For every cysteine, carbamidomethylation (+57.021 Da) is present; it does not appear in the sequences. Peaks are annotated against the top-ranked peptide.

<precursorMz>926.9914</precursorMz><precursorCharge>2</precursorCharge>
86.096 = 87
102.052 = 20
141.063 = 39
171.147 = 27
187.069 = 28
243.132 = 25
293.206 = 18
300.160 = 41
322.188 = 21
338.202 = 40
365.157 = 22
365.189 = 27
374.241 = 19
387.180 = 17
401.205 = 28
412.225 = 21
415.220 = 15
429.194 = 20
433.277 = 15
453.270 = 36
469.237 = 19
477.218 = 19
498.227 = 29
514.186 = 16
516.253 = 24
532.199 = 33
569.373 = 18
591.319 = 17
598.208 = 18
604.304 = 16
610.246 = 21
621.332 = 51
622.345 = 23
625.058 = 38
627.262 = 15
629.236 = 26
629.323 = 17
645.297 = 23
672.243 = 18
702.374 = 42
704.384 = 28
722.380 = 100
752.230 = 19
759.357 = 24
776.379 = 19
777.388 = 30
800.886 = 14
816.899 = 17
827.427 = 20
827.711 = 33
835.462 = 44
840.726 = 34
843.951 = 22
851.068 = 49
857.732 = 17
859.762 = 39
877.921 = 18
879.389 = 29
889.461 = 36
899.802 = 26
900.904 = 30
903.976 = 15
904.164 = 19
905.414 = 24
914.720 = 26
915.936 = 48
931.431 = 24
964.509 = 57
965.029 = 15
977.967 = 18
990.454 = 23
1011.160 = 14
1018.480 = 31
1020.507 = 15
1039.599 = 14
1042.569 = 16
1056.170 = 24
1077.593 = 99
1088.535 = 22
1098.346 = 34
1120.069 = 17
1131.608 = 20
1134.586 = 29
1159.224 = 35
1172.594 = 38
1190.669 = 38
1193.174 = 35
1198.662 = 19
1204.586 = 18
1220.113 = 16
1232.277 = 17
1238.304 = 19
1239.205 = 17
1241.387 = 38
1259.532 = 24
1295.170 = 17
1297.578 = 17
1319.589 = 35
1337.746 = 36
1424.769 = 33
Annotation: y2 +FR = 322.188, y5 +ADI = 621.332, y6 +T = 722.380, y7 +I = 835.462, y8 +E = 964.509, y9 +I = 1077.593, y10 +L = 1190.669, y11 +F = 1337.746, y12 +S = 1424.769, b2 +GE = 187.069, b3 +L = 300.160, b4 +E = 429.194, b7 +SFL = 776.379, b8 +I = 889.461, b10 +EI = 1131.608, y5-NH3 = 604.304, y6-H2O = 704.384, b5-H2O = 498.227, b6-H2O = 645.297, internal-FLI = 374.241, internal-EITA = 415.220, imm. L/I = 86.096
Peptide call: GELESFLIEITADIFR (0.99)
Mods: none
Share of listed intensity explained: 31%
Bond coverage: 11 of 15
Source protein: 6-phosphogluconate dehydrogenase, decarboxylating (L484_012090, W9S0V2)
Order taken from the database: G1-E2, A12-I14, F15-R16

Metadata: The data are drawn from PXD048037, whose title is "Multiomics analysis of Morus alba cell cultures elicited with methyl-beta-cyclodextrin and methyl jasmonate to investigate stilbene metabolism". The origin of the sample is Morus alba. Recorded for this sample: material: suspension culture cells; extract: total protein, phenol extraction, tryptic digest. Cleaved with trypsin. Measured on 6550 iFunnel Q-TOF LC/MS (CID).